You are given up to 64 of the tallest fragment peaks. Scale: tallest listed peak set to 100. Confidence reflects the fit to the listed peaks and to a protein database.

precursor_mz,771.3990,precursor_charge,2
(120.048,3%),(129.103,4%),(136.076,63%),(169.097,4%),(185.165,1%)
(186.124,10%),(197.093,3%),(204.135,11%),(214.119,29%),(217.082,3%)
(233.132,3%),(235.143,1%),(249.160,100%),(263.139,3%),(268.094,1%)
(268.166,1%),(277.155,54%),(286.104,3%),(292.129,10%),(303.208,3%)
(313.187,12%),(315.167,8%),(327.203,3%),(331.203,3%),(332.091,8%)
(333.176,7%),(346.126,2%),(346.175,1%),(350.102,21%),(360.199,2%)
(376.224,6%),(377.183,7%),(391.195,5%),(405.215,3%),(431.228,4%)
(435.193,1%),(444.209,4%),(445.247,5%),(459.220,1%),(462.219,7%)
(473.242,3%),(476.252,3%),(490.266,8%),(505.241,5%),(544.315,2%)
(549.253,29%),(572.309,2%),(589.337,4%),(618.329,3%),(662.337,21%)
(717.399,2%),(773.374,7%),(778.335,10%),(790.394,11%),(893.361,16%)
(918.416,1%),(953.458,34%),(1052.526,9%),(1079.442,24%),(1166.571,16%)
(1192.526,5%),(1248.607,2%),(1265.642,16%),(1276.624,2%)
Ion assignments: 129.10 y1-H2O; 136.08 Y immonium; 186.12 y2-H2O; 204.14 y2; 214.12 VN internal; 217.08 SE internal; 235.14 VY-CO internal; 249.16 a2; 263.14 VY internal; 277.16 b2; 292.13 YQ internal; 313.19 VNV internal; 315.17 y3-H2O; 327.20 IVN internal; 333.18 y3; 346.13 SEE internal; 376.22 b3; 377.18 NVY internal; 405.22 YQI internal; 444.21 y4-H2O; 462.22 y4; 473.24 b4-NH3; 476.25 VNVY internal; 490.27 b4; 505.24 NVYQ internal; 549.25 y5; 572.31 b5-NH3; 589.34 b5; 662.34 y6; 773.37 y7-NH3; 790.39 y7; 953.46 y8; 1052.53 y9; 1166.57 y10; 1248.61 y11-NH3; 1265.64 y11
Best match: YIVNVYQISEEGK - 0.99
Mods: none; Monoisotopic mass: 1540.7773 Da; Error: +4.0 ppm; Cleavages seen: 10 of 12; Source protein: Fibronectin (Fn1, P11276); Neutral mass: 1540.783 Da

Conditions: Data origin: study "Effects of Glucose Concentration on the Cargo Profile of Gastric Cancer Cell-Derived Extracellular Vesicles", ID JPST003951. Sample organism: Mus musculus. The sample: strain: GAN-KP gastric cancer cells; material: extracellular vesicles from conditioned medium. Digestion: trypsin. Instrument for these spectra: Q Exactive.